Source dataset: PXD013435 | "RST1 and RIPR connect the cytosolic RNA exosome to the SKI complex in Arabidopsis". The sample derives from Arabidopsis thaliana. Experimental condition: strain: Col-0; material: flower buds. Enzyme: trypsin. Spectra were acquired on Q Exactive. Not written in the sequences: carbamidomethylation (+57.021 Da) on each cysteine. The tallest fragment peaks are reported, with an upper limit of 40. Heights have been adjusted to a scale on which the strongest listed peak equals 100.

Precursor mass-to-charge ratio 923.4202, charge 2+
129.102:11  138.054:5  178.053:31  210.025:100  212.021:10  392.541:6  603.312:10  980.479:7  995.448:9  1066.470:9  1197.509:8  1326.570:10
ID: KYEVEMAYNDGELER (high, 90%)
Modified residues: none | Explained intensity: 21% | Bond coverage: 5 of 14 | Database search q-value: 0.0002 | Order not fixed by the main ion series: K1-V4, Y8-D10, G11-R15
Interpreted peaks:
  1326.570 y11
  603.312 y5
  1066.470 y9
  995.448 y8
  1197.509 y10